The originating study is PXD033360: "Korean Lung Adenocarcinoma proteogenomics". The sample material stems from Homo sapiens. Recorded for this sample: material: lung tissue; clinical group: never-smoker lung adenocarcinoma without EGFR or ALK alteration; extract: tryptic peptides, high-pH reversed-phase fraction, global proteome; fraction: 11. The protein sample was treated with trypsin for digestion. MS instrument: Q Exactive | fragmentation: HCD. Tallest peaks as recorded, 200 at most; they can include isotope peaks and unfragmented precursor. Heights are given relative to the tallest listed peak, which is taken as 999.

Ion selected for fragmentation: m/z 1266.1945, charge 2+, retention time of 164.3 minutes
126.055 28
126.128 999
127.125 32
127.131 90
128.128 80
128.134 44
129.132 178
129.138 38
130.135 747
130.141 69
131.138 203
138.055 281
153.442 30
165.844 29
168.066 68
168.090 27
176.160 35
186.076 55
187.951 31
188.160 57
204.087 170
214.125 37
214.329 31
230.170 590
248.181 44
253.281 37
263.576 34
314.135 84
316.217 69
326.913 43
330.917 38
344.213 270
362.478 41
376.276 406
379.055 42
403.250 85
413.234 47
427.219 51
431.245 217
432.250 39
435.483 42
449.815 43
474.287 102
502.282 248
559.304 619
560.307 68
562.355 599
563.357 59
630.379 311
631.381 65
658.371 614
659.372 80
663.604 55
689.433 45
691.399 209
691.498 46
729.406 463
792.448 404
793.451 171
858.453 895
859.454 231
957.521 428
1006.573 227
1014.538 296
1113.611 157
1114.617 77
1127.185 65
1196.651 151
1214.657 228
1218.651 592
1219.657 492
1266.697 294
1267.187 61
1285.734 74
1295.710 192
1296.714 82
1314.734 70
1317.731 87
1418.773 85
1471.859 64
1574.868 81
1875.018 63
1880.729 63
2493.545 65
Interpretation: (+229.16)-NSAGVAEVGVTVPDTITEWK(+229.16) (confident, 99%)
Calculated mass: 2530.3685 Da
Mass error: +2.4 ppm
Explained intensity: 85%
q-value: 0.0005
Organism: Homo sapiens
Peptide ends: one end was not made by the enzyme
Peak assignments: reporter ion at 126.128, b7 at 858.453, reporter ion at 130.135, b4 at 559.304, b5 at 658.371, y2 at 562.355, y8 at 1218.651, tag ion at 230.170, y8 13C at 1219.657, b6 at 729.406, b8 at 957.521, y1 at 376.276, y4 at 792.448, a5 at 630.379, b9 at 1014.538, b1 at 344.213, b3 at 502.282, b7 13C at 859.454, b11 at 1214.657, y6 at 1006.573, b2 at 431.245, y3 at 691.399, reporter ion at 131.138, b12-H2O at 1295.710, reporter ion at 129.132, y4 13C at 793.451, b10 at 1113.611, b11-H2O at 1196.651, a3 at 474.287, reporter ion at 127.131, y9 at 1317.731, y10 at 1418.773, a2 at 403.250, PDT internal at 314.135, b12-H2O 13C at 1296.714, y12 at 1574.868, reporter ion at 128.128, b5 13C at 659.372, b10 13C at 1114.617, a1 at 316.217, reporter ion at 130.141, b4 13C at 560.307, a5 13C at 631.381, y2 13C at 563.357, PDTI internal at 427.219, b2-H2O at 413.234, reporter ion at 128.134, b2 13C at 432.250, reporter ion at 129.138, reporter ion at 127.125